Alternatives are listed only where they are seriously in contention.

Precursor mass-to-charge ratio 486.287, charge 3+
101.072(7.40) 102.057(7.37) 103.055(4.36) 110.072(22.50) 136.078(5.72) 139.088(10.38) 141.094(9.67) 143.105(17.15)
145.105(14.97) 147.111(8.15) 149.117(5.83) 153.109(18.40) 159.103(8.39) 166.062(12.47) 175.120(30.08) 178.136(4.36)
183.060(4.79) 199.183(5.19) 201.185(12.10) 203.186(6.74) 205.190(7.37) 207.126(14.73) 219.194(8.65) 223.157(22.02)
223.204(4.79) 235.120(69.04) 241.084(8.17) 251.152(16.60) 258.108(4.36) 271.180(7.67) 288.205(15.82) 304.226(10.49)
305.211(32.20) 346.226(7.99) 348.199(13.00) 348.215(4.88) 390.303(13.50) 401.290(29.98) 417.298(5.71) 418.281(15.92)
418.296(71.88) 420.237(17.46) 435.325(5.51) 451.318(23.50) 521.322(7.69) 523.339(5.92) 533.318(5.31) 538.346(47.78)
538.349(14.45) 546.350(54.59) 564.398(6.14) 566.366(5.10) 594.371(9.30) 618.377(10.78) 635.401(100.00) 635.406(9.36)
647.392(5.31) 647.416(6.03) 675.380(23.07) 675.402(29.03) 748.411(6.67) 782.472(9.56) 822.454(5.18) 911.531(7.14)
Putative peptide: (itraq8)-IQEFPHILR
Confidence: 0.99
PTMs: an iTRAQ 8-plex tag on the N-terminus | Molecular formula: C61[13C]7H109N18[15N]O16 | Share of listed intensity explained: 62% | Cleavages seen: 8 of 8 | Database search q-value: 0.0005 | Species: Felis catus | Neutral mass: 1455.839 Da
Peak annotations:
mz,ion
101.07,Imm-Q
102.06,Imm-E
110.07,Imm-H
175.12,y1
207.13,internal PH-CO
223.16,internal HI-CO
235.12,internal PH
251.15,internal HI
258.11,internal QE
271.18,y2-NH3
288.21,y2
305.21,tag ion
390.30,a1
401.29,y3
418.30,b1
521.32,y4-NH3
538.35,y4
546.35,b2
618.38,y5-NH3
635.40,y5
675.40,b3
782.47,y6
822.45,b4

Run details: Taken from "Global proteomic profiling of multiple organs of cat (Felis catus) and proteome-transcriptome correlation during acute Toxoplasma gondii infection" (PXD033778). Sampled organism(s): Felis catus. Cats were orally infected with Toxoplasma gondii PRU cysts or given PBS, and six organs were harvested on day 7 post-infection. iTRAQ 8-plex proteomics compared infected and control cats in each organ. Digested with trypsin. MS/MS acquired on TripleTOF 5600.